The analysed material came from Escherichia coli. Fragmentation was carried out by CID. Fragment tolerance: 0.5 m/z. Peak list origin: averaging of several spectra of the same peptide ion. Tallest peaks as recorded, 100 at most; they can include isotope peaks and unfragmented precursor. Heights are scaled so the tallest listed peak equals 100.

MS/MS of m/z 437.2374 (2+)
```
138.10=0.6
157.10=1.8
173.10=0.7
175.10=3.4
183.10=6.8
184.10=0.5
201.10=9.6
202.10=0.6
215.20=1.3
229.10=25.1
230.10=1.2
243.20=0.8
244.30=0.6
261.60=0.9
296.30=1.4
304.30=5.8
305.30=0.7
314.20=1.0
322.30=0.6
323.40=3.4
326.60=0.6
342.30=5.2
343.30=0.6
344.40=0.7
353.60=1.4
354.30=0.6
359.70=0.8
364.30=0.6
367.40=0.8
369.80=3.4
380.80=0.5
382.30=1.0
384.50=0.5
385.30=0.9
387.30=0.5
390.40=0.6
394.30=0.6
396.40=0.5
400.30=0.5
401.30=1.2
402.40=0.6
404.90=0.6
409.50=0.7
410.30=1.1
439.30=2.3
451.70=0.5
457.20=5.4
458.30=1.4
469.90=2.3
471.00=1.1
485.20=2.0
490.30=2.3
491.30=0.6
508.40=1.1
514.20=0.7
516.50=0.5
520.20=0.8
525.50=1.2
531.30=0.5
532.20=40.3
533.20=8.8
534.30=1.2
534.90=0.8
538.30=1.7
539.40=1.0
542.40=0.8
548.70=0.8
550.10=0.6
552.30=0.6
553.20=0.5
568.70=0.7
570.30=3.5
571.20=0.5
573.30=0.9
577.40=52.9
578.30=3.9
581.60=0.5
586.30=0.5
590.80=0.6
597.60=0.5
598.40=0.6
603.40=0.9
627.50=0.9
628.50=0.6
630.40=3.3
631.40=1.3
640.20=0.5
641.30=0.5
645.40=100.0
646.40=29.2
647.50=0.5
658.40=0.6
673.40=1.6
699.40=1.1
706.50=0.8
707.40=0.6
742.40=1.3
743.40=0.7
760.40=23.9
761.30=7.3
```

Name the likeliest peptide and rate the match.
1. IDIDIER, high

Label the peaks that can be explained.
175.10 is y1, 201.10 is a2, 229.10 is b2, 304.30 is y2, 323.40 is y5(2+), 342.30 is b3, 439.30 is b4-18, 457.20 is b4, 458.30 is b4 isotope, 532.20 is y4, 533.20 is y4 isotope, 570.30 is b5, 571.20 is b5 isotope, 645.40 is y5, 646.40 is y5 isotope, 760.40 is y6, 761.30 is y6 isotope